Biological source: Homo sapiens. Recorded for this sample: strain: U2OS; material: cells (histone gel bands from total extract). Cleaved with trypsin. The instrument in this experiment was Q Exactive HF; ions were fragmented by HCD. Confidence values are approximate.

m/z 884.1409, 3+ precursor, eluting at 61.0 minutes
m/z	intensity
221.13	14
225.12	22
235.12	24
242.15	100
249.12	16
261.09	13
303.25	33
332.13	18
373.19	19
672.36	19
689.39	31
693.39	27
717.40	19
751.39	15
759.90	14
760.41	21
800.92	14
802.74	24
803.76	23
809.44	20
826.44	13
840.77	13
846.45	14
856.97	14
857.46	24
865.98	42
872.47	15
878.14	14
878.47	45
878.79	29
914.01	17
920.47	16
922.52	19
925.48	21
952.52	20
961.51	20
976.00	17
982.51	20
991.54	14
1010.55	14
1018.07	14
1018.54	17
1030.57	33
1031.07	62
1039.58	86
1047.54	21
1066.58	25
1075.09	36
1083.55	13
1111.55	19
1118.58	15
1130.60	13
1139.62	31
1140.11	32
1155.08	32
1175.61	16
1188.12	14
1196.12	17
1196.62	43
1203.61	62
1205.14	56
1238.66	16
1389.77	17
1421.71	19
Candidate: LQMEAPHIIVGTPGRVFDMLNRR (almost certain)
PTMs: none
Precursor mass error: +0.5 ppm
Matched intensity: 56%
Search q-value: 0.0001
Organism: Homo sapiens
Precursor neutral mass: 2649.401 Da
Interpreted peaks: 689.39 y5 | 759.90 y13^2 | 809.44 y14^2 +V | 865.98 y15^2 +I | 922.52 y16^2 +I | 1039.58 y18^2 +PH | 1075.09 y19^2 +A | 1139.62 y20^2 +E | 1205.14 y21^2 +M | 846.45 y22^3 +Q | 242.15 b2 +LQ | 373.19 b3 +M | 920.47 b8 | 1238.66 b22^2 | 672.36 y5-NH3 | 751.39 y13-NH3^2 | 856.97 y15-H2O^2 | 857.46 y15-NH3^2 | 914.01 y16-NH3^2 | 1030.57 y18-H2O^2 | 1031.07 y18-NH3^2 | 1066.58 y19-NH3^2 | 1196.62 y21-NH3^2 | 225.12 b2-NH3 | 878.14 precursor-H2O^3 | 878.47 precursor-NH3^3 | 235.12 internal PH | 332.13 internal MEA | 760.41 y13^2 iso1